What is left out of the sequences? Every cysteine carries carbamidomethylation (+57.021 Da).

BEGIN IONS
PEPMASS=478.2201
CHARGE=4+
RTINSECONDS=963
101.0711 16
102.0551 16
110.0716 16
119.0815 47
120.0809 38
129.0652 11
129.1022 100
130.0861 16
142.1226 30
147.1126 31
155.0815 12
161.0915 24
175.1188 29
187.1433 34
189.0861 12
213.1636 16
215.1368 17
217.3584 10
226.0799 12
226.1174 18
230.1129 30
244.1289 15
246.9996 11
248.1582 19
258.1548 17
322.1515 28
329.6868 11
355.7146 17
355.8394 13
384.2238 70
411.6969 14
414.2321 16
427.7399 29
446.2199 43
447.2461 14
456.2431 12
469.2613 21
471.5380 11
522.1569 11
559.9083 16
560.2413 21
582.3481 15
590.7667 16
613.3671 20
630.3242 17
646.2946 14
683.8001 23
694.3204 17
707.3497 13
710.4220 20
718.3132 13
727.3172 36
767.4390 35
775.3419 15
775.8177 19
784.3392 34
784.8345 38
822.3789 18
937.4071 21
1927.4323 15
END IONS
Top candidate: ITQNSGEDKDDSEDKTK [near certain, 99%]
Chemical formula: C75H124N22O36 | Calculated monoisotopic mass: 1908.8549 Da | Mass error: -1.9 ppm | Intensity explained: 40% | Backbone bonds with an ion: 11 of 16 | Taxon: Mus musculus | Neutral mass: 1908.851 Da | Residues whose order the peaks leave open: I1-T2, G6-E7, S12-K15
Interpreted peaks: [(129.10, "y1-18"), (784.83, "y14^2+ 13C"), (727.32, "y13^2+"), (784.34, "y14^2+"), (187.14, "a2"), (147.11, "y1"), (683.80, "y12^2+"), (937.41, "y8"), (248.16, "y2"), (775.82, "y14-17^2+"), (822.38, "y7"), (215.14, "b2"), (102.06, "E immonium"), (590.77, "y10^2+"), (130.09, "y1-17"), (101.07, "Q immonium"), (775.34, "y14-18^2+"), (646.29, "y11-18^2+"), (411.70, "y7^2+"), (355.84, "y9^3+"), (718.31, "y13-18^2+"), (707.35, "y6")]

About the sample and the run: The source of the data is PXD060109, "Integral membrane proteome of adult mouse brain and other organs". organism=Mus musculus. Recorded for this sample: genotype: wild type; material: spleen; extract: integral membrane fraction (carbonate-extracted); time: adult. The protein sample was treated with trypsin for digestion.